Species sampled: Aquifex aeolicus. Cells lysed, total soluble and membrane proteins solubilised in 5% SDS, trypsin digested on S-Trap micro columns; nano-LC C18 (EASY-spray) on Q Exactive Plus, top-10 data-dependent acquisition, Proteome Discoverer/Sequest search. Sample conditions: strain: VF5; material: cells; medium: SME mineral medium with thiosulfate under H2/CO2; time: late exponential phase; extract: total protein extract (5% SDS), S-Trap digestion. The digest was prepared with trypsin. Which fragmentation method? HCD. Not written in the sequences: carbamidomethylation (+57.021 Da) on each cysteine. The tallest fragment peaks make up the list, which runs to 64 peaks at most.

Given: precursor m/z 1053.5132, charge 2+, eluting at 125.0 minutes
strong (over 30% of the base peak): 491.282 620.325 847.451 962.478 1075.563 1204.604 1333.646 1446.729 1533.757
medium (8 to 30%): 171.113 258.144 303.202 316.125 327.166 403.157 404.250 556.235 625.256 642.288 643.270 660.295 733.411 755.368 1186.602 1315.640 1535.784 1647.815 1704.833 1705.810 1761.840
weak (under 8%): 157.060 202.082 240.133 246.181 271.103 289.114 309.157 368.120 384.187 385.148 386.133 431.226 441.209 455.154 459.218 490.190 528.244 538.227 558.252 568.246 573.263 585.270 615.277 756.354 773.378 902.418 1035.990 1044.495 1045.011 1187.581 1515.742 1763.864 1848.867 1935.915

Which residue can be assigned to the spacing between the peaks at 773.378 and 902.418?
Peak-to-peak difference 129.040; matches glutamate (E), residue mass 129.043.

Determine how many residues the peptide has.
A total of 21 residues.

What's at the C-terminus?
Lysine (K).

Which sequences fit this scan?
GISSGGNSLEELDNLESTGVK, probability 99%

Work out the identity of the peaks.
246.181: y2
303.202: y3
404.250: y4
491.282: y5
620.325: y6
733.411: y7
847.451: y8
962.478: y9
1075.563: y10
1204.604: y11
1333.646: y12
1446.729: y13
1533.757: y14
1647.815: y15
1704.833: y16
1761.840: y17
1848.867: y18
1935.915: y19
171.113: b2
258.144: b3
459.218: b6
573.263: b7
660.295: b8
773.378: b9
902.418: b10
1186.602: y11-H2O
1187.581: y11-NH3
1315.640: y12-H2O
1515.742: y14-H2O
240.133: b3-H2O
327.166: b4-H2O
384.187: b5-H2O
441.209: b6-H2O
556.235: b7-NH3
642.288: b8-H2O
643.270: b8-NH3
755.368: b9-H2O
756.354: b9-NH3
431.226: a6
202.082: int(NS)
289.114: int(SSGG)
316.125: int(SGGN)

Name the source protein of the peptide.
Uncharacterized lipoprotein aq_1262 (aq_1262, O67301), residues 529 to 549.

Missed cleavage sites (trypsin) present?
No missed sites.

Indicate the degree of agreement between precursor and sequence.
Using the theoretical m/z of 1053.5135, one obtains an error of -0.3 ppm.